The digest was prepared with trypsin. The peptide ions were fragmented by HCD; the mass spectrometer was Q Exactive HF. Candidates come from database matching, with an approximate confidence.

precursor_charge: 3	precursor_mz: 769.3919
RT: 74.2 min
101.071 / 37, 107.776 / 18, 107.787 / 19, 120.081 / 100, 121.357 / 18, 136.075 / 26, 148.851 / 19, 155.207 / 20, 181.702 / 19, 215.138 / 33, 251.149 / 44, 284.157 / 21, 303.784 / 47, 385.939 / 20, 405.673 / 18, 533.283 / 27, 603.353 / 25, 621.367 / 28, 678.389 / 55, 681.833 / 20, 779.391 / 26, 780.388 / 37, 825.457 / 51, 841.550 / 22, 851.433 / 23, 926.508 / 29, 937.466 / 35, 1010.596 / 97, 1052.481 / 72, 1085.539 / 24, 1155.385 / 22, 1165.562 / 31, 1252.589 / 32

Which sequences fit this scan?
1. HLLGSIGFTQSLDSAFEQLDK 0.99

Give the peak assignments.
F immonium: 120.081
y9: 1052.481
b7: 678.389
b8: 825.457
b2: 251.149
Q immonium: 101.071
y8: 937.466
y11: 1252.589
y10: 1165.562
b9: 926.508
b6: 621.367
y6: 779.391
b6-H2O: 603.353
y12-H2O^2: 681.833

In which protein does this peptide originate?
Calcium-binding protein LPS1-alpha-like (LOC116299632, A0A6P8IDD9, Actinia tenebrosa), residues 119 to 139.

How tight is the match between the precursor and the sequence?
The m/z should be 769.3936 in theory, so the error is -2.2 ppm.

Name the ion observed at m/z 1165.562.
m/z 1165.562, ion y10, the last 10 residues (LDSAFEQLDK), charge 1+.